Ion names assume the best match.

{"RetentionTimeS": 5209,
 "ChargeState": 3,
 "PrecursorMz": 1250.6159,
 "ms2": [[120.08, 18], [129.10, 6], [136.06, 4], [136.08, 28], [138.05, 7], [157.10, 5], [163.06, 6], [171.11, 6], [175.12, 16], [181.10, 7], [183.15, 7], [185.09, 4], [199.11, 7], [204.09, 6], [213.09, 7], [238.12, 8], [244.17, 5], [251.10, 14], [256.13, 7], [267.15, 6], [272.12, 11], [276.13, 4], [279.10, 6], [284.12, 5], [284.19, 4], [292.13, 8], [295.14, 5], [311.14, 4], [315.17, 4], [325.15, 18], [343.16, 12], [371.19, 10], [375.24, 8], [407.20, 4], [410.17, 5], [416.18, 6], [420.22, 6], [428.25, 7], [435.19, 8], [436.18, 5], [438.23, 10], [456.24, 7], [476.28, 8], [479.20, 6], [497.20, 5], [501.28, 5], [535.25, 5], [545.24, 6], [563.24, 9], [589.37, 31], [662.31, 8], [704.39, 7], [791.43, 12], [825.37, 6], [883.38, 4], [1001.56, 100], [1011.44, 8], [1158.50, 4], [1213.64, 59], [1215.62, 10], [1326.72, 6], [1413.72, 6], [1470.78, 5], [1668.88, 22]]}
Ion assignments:
175.12	y1 +R
375.24	y3 +SL
476.28	y4 +T
589.37	y5 +L
704.39	y6 +D
791.43	y7 +S
1001.56	y9 +PL
501.28	y9^2+
1213.64	y11 +PD
1326.72	y12 +L
1470.78	y14 +GS
1668.88	y16 +PT
295.14	b2 +FF
410.17	b3 +D
497.20	b4 +S
883.38	b8
1011.44	b9 +Q
1158.50	b10 +F
479.20	b4-H2O
267.15	a2
129.10	internal-VG-CO
157.10	internal-VG
171.11	internal-PT-CO
181.10	internal-PT-H2O
185.09	internal-PD-CO
199.11	internal-PT
213.09	internal-PD
238.12	internal-PTG-H2O
251.10	internal-DY-CO
256.13	internal-PTG
272.12	internal-GVD
276.13	internal-QF
279.10	internal-DY
292.13	internal-YQ
311.14	internal-FY
343.16	internal-PTGS
371.19	internal-VGVD
416.18	internal-TGEQ
435.19	internal-GVDY
456.24	internal-PTGSL
120.08	immonium F
136.08	immonium Y
Rank 1: FFDSVTGEQFYVVGVDYQPTGSLPDPLSDLTSLR (prob. 99%)
Molecular formula: C171H253N39O56; Calculated monoisotopic mass: 3748.8148 Da; Bonds covered: 17 of 33; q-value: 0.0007; Species: Planoprotostelium fungivorum; Order taken from the database: V5-E8, Y11-Q18, P19-T20, G21-S22, P24-D25, P26-L27, S32-L33

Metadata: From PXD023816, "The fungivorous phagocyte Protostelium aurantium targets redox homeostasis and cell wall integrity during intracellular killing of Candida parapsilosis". Organisms in this study: Lodderomyces parapsilosis and Planoprotostelium fungivorum. enzyme=trypsin. Measurements were performed with Q Exactive HF as the instrument.